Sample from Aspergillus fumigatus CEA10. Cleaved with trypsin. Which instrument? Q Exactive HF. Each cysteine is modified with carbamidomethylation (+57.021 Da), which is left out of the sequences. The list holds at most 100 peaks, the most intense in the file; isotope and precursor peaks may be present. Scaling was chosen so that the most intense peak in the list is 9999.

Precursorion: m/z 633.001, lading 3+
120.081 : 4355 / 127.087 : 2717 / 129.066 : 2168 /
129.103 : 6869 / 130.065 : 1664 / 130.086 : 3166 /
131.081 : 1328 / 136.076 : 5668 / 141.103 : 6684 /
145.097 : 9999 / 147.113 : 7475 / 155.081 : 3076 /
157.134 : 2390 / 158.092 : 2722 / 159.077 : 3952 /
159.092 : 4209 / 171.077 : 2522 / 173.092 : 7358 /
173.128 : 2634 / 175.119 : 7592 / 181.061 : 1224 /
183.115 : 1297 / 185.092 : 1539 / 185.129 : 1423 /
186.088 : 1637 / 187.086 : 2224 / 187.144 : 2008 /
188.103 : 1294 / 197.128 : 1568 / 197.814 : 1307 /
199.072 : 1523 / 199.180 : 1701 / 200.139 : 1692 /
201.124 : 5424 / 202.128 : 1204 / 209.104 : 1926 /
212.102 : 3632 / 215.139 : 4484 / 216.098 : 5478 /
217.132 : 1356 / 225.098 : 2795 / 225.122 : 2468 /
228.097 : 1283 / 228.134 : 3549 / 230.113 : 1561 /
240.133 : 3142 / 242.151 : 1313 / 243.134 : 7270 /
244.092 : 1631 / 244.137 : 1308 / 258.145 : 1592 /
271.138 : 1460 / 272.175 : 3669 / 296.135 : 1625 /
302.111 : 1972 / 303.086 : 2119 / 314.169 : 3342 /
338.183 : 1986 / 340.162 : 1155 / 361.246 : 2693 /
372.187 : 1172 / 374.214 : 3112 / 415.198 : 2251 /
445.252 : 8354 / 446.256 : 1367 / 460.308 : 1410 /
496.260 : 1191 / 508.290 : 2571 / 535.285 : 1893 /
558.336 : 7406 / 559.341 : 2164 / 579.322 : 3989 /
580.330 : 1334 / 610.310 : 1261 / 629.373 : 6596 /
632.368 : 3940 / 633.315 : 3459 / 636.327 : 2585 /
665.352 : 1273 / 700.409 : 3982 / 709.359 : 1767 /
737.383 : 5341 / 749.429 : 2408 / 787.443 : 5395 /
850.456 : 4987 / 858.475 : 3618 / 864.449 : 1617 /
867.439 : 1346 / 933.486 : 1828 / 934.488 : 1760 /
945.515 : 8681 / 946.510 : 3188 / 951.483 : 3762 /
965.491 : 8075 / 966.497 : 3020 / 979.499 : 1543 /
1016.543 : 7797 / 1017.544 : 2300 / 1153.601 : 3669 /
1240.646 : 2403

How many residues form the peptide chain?
20 residues in total.

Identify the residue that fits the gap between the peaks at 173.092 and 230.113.
Taking the difference yields 57.021, in agreement with glycine (G), residue mass 57.021.

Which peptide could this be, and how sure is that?
ATGSLNLSHASASAALAQAR (very strong, 99%)

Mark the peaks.
145.097 a2, 155.081 b2-H2O, 158.092 y1-NH3, 173.092 b2, 175.119 y1, 212.102 b3-H2O, 230.113 b3, 240.133 internal-GSL-H2O, 258.145 internal-GSL, 271.138 internal-AQA, 296.135 internal-SHA, 338.183 internal-LSH, 372.187 internal-GSLN, 374.214 y3, 445.252 y4, 446.256 y4 isotope, 558.336 y5, 559.341 y5 isotope, 629.373 y6, 700.409 y7, 787.443 y8, 858.475 y9, 945.515 y10, 946.510 y10 isotope, 1016.543 y11, 1017.544 y11 isotope, 1153.601 y12, 1240.646 y13

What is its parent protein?
Eisosome protein 1 (KXV57_008068, A0A9P8NQ86), residues 59 to 78.

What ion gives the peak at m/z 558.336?
Ion: y5. m/z: 558.336. Corresponds to the last 5 residues (LAQAR), charge 1+.

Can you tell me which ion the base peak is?
The ion a2 gives the peak at m/z 145.097; it corresponds to the first 2 residues (AT), charge 1+, minus CO.